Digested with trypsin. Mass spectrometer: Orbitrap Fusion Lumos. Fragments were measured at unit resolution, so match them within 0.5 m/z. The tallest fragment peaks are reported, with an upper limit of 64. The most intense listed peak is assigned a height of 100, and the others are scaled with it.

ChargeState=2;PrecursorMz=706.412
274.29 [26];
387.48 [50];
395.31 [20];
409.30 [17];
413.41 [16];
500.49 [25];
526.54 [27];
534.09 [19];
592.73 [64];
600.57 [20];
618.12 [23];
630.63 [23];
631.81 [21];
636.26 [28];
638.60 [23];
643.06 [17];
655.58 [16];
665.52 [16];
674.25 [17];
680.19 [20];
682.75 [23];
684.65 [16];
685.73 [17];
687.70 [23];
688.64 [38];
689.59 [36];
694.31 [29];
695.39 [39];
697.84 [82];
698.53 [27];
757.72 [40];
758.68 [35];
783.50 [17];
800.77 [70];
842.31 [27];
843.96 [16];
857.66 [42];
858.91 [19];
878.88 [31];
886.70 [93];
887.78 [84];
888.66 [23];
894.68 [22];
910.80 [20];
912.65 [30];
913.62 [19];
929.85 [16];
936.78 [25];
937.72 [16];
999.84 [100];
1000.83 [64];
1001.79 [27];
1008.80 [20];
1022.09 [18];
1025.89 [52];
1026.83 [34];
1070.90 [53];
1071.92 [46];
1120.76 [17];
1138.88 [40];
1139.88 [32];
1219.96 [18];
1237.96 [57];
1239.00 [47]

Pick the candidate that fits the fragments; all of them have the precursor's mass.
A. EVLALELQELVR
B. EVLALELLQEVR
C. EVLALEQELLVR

Answer: C
How many b and y ions does each candidate match? 14 for A, 12 for B and 16 for C.

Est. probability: 99%
Interpreted peaks: 274.29 y2, 387.48 y3, 757.72 y6, 886.70 y7, 999.84 y8, 1070.90 y9, 592.73 y10++, 413.41 b4, 526.54 b5, 655.58 b6, 783.50 b7, 912.65 b8, 1025.89 b9, 1138.88 b10, 1237.96 b11, 894.68 b8-H2O, 1008.80 b9-NH3, 1120.76 b10-H2O, 1219.96 b11-H2O, 500.49 y4 or y8++, 697.84 p-H2O++, 913.62 b8 M+1, 1000.83 y8 M+1, 1026.83 b9 M+1, 1071.92 y9 M+1, 1139.88 b10 M+1, 1239.00 b11 M+1